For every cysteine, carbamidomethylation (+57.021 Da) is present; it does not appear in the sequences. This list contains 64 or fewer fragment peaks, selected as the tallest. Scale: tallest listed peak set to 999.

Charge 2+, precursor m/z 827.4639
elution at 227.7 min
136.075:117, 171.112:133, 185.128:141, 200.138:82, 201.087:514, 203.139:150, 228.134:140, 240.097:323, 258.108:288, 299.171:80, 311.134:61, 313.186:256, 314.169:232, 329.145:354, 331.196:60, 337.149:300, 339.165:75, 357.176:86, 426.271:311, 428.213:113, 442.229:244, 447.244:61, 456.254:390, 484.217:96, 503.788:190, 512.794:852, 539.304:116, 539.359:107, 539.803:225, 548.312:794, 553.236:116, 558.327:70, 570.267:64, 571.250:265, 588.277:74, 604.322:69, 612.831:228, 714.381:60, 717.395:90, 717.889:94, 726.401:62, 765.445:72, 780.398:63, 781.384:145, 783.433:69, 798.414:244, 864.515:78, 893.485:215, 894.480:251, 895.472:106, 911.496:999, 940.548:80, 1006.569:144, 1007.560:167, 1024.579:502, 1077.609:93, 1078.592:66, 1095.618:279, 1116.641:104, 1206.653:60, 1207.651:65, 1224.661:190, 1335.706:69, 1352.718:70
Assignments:
- y2-H2O, 185.128
- y2, 203.139
- internal QVA, 299.171
- internal AEQ-H2O, 311.134
- internal LAE, 314.169
- internal AEQ, 329.145
- b3-NH3, 337.149
- internal EQV-H2O, 339.165
- internal EQV, 357.176
- internal AEQV, 428.213
- internal LAEQ, 442.229
- b4-NH3, 484.217
- b5-H2O, 570.267
- b5-NH3, 571.250
- b5, 588.277
- y7-NH3, 726.401
- b7-H2O, 780.398
- b7-NH3, 781.384
- b7, 798.414
- b8-H2O, 893.485
- b8, 911.496
- b9-H2O, 1006.569
- b9-NH3, 1007.560
- b9, 1024.579
- b10-H2O, 1077.609
- b10-NH3, 1078.592
- b10, 1095.618
- b11-H2O, 1206.653
- b11-H2O isotope, 1207.651
- b11, 1224.661
- b12, 1352.718
Top hit: QPQFSPLILAEQVAI
Match confidence: 99%
Modifications: none
Mass error: -0.3 ppm
Intensity explained: 47%
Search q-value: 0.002
Observed mass: 1652.913 Da
Termini: one end was not made by the enzyme
Order not shown by the fragments: Q1-S5, P6-L7, A14-I15

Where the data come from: Recorded for this sample: organism: Synechococcus; treatment: uninfected. The digesting enzyme was trypsin. MS/MS on Q Exactive, fragmentation by HCD.